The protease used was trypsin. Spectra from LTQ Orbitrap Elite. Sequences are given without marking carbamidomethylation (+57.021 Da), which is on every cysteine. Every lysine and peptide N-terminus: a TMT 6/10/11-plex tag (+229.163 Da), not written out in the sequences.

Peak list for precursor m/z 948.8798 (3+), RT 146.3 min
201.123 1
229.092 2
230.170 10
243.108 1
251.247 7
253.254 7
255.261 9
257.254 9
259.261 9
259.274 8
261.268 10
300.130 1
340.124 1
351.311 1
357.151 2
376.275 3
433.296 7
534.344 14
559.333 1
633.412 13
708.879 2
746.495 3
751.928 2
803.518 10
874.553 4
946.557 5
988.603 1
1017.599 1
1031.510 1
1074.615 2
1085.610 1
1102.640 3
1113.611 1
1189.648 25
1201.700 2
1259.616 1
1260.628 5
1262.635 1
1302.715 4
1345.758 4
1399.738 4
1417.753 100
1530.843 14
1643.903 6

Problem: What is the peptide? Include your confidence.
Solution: TKEEAGDIDILVNNAGIVTGK
How sure: high

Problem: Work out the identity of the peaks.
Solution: 376.275 [y1], 433.296 [y2], 534.344 [y3], 633.412 [y4], 746.495 [y5], 803.518 [y6], 874.553 [y7], 988.603 [y8], 1102.640 [y9], 1201.700 [y10], 946.557 [b4], 1017.599 [b5], 1074.615 [b6], 1189.648 [b7], 1302.715 [b8], 1417.753 [b9], 1530.843 [b10], 1085.610 [y9-NH3], 1399.738 [b9-H2O], 201.123 [VT internal], 229.092 [NN internal], 243.108 [NAG internal], 300.130 [NNA internal], 357.151 [NNAG internal], 230.170 [tag ion]

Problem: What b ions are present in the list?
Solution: b4, b5, b6, b7, b8, b9 and b10.

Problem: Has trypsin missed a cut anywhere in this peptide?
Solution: Yes; the enzyme missed 1, after K2.

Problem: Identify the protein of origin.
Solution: All-trans-retinol dehydrogenase (NAD+) (MGAL_10B071857, A0A8B6CKL4), residues 113 to 133.